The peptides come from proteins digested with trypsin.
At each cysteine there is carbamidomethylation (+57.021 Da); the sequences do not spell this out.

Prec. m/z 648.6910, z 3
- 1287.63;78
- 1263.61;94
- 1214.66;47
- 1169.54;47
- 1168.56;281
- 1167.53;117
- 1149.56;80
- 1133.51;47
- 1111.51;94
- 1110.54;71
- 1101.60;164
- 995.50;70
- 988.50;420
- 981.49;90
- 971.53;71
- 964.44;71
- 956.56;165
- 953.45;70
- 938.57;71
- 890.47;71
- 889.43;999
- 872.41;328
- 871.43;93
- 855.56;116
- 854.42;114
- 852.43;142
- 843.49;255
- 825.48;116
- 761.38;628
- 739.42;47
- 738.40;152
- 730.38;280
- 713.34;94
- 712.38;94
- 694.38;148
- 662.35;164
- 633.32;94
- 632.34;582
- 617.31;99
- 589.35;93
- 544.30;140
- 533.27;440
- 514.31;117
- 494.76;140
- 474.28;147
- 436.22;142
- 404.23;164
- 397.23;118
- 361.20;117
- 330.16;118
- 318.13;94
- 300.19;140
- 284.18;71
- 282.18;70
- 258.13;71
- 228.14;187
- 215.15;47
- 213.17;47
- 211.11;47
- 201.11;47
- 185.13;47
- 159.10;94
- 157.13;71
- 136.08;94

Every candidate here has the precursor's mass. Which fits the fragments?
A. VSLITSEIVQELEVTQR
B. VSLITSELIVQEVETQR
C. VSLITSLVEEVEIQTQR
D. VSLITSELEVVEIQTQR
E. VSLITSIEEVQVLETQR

B, VSLITSELIVQEVETQR.

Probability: 0.99
Fragment assignments:
258.13  y4-18^2
282.18  b3-18
300.19  b3
318.13  internal TSE
330.16  internal SEL
404.23  y3
436.22  y7-18^2
494.76  y8^2
533.27  y4
632.34  y5
712.38  b7-18
730.38  b7
761.38  y6
825.48  b8-18
843.49  b8
871.43  y7-18
872.41  y7-17
889.43  y7
938.57  b9-18
956.56  b9
988.50  y8
1101.60  y9
1214.66  y10